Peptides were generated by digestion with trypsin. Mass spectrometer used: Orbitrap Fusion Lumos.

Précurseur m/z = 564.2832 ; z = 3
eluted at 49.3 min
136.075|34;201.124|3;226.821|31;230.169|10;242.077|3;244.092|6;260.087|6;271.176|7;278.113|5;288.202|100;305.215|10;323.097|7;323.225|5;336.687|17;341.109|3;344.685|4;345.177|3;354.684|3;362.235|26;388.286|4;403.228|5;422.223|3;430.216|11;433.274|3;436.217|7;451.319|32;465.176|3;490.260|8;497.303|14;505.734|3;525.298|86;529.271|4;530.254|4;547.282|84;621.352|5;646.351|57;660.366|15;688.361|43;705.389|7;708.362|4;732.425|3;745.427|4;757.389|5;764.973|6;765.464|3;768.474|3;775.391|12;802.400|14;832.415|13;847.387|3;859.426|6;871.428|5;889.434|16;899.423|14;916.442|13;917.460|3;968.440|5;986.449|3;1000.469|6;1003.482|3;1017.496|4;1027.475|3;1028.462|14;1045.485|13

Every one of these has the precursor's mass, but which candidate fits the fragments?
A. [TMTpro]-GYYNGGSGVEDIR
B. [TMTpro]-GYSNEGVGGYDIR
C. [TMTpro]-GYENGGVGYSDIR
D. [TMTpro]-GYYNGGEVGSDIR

D, sequence [TMTpro]-GYYNGGEVGSDIR. Series b and y, matched ions: 13 for A, 4 for B, 5 for C and 16 for D.

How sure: 99%
Ions assigned: 136.075 (Y immonium) | 242.077 (int(GSD-H2O)) | 244.092 (int(GGE)) | 260.087 (int(GSD)) | 271.176 (y2-NH3) | 278.113 (int(YN)) | 288.202 (y2) | 305.215 (whole tag) | 362.235 (b1) | 403.228 (y3) | 436.217 (y9-H2O++) | 490.260 (y4) | 497.303 (a2) | 525.298 (b2) | 529.271 (y5-H2O) | 530.254 (y5-NH3) | 547.282 (y5) | 646.351 (y6) | 660.366 (a3) | 688.361 (b3) | 757.389 (y7-H2O) | 775.391 (y7) | 802.400 (b4) | 832.415 (y8) | 859.426 (b5) | 871.428 (y9-H2O) | 889.434 (y9) | 899.423 (b6-NH3) | 916.442 (b6) | 986.449 (y10-NH3) | 1003.482 (y10) | 1017.496 (a7) | 1027.475 (b7-H2O) | 1028.462 (b7-NH3) | 1045.485 (b7)